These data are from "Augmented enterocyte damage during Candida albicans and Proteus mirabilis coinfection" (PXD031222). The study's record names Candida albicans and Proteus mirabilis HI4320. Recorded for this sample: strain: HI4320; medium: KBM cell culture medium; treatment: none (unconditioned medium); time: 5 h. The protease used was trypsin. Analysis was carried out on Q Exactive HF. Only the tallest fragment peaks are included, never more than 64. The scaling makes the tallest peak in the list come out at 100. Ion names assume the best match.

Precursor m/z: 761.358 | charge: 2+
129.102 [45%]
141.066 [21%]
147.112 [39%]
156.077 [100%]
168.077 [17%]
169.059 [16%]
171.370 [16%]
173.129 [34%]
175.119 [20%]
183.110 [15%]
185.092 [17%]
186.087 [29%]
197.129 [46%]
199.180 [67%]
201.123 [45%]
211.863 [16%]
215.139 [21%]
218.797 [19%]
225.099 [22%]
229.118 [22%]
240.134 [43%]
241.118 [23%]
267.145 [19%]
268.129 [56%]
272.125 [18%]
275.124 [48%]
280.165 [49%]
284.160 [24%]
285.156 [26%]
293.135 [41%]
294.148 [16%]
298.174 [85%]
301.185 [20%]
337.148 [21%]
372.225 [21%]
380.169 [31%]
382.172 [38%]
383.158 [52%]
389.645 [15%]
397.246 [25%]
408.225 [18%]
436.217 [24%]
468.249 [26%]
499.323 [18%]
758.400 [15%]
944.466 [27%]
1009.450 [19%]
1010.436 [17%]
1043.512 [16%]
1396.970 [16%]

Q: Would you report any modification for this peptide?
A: No, nothing to report.

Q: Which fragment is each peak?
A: y1 = 156.077, b3-NH3 = 268.129, b4-NH3 = 383.158, y2-H2O = 275.124, y2 = 293.135, b4-H2O = 382.172, y3 = 380.169, b2 = 186.087, b3 = 285.156, y8 = 1009.450, b3-H2O = 267.145, int(GVD) = 272.125, b2-H2O = 168.077, b2-NH3 = 169.059

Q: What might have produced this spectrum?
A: QGVDINSIEWSHH (confidence 0.99)

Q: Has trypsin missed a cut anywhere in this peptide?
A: No missed cleavages.

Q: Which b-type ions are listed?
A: b2 and b3.

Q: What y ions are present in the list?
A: y1, y2, y3 and y8.